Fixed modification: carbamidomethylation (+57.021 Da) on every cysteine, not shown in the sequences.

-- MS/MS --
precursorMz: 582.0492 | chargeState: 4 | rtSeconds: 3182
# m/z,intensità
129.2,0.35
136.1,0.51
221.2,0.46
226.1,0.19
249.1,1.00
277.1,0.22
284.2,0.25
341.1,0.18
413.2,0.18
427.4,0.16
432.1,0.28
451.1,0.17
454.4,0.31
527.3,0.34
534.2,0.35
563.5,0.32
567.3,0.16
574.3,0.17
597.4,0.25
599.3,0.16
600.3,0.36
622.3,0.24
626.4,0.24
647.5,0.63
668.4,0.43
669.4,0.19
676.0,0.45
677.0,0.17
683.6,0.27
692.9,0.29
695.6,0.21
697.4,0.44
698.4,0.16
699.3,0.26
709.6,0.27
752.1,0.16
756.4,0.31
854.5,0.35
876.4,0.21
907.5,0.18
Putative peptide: YLPKDDGSVGPAN(+0.98)GVSVAAIEHK
Certainty: high
Mods: deamidation on N13
Monoisotopic mass: 2324.1648 Da
Precursor mass error: +1.2 ppm
Matched intensity: 50%
Neutral mass: 2324.168 Da
Order not shown by the fragments: Y1-L2, P3-S8, P11-A12, N13-V15, S16-V17, A19-I20, H22-K23
Peak assignments:
249.1	a2
647.5	y13++
136.1	imm(Y)
676.0	y14++
668.4	y6
854.5	y8
129.2	y1-H2O
563.5	y11++
432.1	y13+++
597.4	y5
284.2	y2
277.1	b2
876.4	b8
669.4	y6 iso1
413.2	y3
451.1	y14+++
599.3	b5-H2O or y12++

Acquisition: Species listed for the study: Rhizobium sp. Leaf68 and Sphingomonas sp. Leaf257. Digestion was done with trypsin. Note that the data were acquired on Orbitrap Fusion with HCD fragmentation. MS2 resolution: low (0.5 m/z tolerance).